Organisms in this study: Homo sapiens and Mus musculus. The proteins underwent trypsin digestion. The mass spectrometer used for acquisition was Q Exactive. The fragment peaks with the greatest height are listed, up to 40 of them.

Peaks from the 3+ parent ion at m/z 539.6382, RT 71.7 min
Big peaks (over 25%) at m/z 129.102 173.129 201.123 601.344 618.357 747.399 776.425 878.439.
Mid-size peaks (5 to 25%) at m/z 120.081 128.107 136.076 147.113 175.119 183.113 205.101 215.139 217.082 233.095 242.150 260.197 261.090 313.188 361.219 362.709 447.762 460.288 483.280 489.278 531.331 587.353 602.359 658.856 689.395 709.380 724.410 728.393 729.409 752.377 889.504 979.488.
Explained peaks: [(175.119, "y1 +R"), (361.219, "y3 +SV"), (489.278, "y4 +Q"), (602.359, "y5 +L"), (689.395, "y6 +S"), (776.425, "y7 +S"), (889.504, "y8 +I"), (728.393, "b7")]
Sequences that fit:
1) LKASQAEISSLQSVR [near certain, 99%]
Elemental formula: C68H121N21O24
Intensity explained: 20%
Bonds covered: 7 of 14
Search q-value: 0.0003
Protein: Golgin subfamily A member 3 (GOLGA3, Q08378)
Protein positions: 561-575
Organism: Homo sapiens